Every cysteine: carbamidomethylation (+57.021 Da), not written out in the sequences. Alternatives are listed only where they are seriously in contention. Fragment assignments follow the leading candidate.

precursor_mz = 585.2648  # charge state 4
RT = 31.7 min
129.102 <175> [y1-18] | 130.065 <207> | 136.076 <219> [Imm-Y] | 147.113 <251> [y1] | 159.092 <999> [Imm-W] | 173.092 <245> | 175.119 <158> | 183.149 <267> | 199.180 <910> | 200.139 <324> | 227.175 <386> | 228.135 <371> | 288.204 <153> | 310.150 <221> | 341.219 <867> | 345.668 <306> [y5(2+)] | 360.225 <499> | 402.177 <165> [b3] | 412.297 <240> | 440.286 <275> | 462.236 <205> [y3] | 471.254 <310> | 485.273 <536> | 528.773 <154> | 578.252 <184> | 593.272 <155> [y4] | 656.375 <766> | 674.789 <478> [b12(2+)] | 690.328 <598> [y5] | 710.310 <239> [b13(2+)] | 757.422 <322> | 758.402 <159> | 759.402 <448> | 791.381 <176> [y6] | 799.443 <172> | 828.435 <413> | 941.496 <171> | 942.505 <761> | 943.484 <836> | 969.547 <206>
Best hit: YTHFDAGTHGFNAQTPMWEK
Conf.: 90%
Calculated monoisotopic mass: 2337.0273 Da
Precursor mass error: +1.2 ppm
Matched intensity: 27%
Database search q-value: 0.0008
Source protein: UPF0304 protein YfbU (yfbU, Q8XCV1)
Location: 117-136
Taxon: Escherichia coli
Precursor neutral mass: 2337.030 Da
Stretches of unproven order: Y1-H3, F4-N12, W18-E19

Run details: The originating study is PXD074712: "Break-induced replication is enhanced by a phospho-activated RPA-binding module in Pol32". Organisms in this study: Escherichia coli and Saccharomyces cerevisiae. Experimental condition: material: recombinant Trx-Pol32 RBM (aa 248-264) fusion protein expressed in E. coli; treatment: in vitro kinase reaction with TAP-tagged Cdc5. The protease used was trypsin. Fragmentation: HCD; instrument: Orbitrap Exploris 480.